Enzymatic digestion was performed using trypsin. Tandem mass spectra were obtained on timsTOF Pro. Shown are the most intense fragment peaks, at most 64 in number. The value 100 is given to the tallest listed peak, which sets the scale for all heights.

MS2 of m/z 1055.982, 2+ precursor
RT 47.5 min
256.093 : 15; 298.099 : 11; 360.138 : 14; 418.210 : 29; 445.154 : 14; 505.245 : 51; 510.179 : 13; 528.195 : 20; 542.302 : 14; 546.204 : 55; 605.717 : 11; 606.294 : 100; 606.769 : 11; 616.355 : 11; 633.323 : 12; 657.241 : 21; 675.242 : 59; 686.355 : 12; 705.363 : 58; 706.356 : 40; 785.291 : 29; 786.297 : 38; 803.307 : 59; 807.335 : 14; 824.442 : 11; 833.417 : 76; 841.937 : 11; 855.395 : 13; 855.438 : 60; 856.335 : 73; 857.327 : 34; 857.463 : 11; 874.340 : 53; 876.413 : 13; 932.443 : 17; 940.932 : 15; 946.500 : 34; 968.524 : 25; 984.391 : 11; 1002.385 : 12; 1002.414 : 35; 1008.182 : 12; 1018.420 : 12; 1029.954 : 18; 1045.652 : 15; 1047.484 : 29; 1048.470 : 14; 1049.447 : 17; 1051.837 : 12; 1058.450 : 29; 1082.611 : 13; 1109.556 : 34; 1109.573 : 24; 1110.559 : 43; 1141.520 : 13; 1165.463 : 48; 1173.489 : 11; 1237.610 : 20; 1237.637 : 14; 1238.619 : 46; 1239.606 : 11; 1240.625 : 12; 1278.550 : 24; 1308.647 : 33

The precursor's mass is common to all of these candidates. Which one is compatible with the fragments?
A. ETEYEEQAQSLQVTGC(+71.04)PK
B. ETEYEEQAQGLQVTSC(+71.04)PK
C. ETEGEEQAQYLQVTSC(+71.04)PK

ETEGEEQAQYLQVTSC(+71.04)PK (C).

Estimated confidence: very strong
Peak identities: y3 +C(+71.04)PK (418.21), y4 +S (505.25), y5 +T (606.29), y6 +V (705.36), y7 +Q (833.42), y8 +L (946.50), y9 +Y (1109.57), y10 +Q (1237.64), y11 +A (1308.65), y15++ (876.41), y16++ +E (940.93), b3 +ETE (360.14), b5 +GE (546.20), b6 +E (675.24), b7 +Q (803.31), b8 +A (874.34), b9 +Q (1002.41), b10 +Y (1165.46), b11 +L (1278.55), b5-H2O (528.20), b6-H2O (657.24), b7-H2O (785.29), b8-H2O (856.34), b8-NH3 (857.33), b9-H2O (984.39), prec-NH3++ (1047.48), internal EGEE (445.15)